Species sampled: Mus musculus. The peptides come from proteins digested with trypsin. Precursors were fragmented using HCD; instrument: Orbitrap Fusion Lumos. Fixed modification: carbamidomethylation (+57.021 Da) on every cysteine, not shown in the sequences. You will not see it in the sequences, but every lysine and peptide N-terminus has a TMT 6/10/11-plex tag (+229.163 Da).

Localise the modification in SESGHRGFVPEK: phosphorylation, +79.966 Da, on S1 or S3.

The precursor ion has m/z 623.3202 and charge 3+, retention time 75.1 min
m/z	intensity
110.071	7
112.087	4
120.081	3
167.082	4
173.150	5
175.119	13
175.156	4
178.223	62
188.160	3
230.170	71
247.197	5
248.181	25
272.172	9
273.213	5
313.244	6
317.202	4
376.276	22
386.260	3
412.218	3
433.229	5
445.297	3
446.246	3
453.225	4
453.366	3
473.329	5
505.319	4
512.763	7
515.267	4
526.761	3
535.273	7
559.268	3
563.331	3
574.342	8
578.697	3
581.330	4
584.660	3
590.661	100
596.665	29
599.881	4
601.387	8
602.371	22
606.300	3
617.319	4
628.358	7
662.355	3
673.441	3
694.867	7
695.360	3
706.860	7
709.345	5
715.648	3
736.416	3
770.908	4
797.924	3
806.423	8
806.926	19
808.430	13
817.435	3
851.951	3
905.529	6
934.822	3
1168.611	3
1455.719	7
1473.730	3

Compatible with b(1) at 317.202 and b(2) at 446.246: S3. Not compatible: S1. S3 is the site: SES[Phospho]GHRGFVPEK.

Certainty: 99%
Annotation: imm(H) = 110.071, imm(R-NH3) = 112.087, imm(F) = 120.081, tag ion = 230.170, b(1) = 317.202, y(1) = 376.276, b(6)-H3PO4²⁺ = 433.229, b(2) = 446.246, y(2) = 505.319, b(3)-H3PO4 = 515.267, b(8)-H3PO4²⁺ = 535.273, precursor-H3PO4³⁺ = 590.661, y(3) = 602.371, precursor-H2O³⁺ = 617.319, y(9)²⁺ = 628.358, b(5)-H3PO4 = 709.345, y(6) = 905.529, b(9)-H3PO4 = 1168.611